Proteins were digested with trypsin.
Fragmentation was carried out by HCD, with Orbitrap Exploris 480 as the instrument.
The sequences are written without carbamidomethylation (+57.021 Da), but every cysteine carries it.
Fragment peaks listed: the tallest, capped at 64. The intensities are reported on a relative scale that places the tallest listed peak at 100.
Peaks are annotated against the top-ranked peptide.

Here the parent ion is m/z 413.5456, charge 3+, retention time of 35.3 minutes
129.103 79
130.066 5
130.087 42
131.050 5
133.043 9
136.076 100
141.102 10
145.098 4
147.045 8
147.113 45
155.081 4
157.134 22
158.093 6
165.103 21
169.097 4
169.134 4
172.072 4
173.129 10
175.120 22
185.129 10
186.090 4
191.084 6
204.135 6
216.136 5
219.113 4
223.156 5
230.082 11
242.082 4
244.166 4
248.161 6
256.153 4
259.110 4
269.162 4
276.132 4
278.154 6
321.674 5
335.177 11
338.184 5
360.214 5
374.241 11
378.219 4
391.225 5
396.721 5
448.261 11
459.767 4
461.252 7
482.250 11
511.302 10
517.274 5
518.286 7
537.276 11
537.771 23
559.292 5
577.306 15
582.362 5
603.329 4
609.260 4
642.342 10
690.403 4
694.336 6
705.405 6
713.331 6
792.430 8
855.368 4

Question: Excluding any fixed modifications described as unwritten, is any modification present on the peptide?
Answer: The answer is no.

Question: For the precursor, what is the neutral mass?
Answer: Neutral mass = 3 × (m/z − 1.00728) = 1237.615 Da.

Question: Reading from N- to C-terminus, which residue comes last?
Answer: Lysine (K).

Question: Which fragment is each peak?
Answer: y1-H2O at 129.103, y1-NH3 at 130.087, y1 at 147.113, b2-NH3 at 259.110, b2 at 276.132, y2 at 278.154, y3 at 335.177, y7 2+ at 396.721, y4 at 448.261, y9 2+ at 482.250, y10-H2O 2+ at 537.276, y10-NH3 2+ at 537.771, y5-H2O at 559.292, y5 at 577.306, y6 at 705.405, y7 at 792.430

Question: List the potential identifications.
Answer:
1) FQGNSKELGMK | 99%

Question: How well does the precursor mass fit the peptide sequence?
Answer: Since the calculated m/z is 413.5448, the error works out to +2.0 ppm.

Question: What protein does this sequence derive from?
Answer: Apolipophorins (A0A8R2AHC4), residues 1939 to 1949 (other genes whose proteins hold it: 2).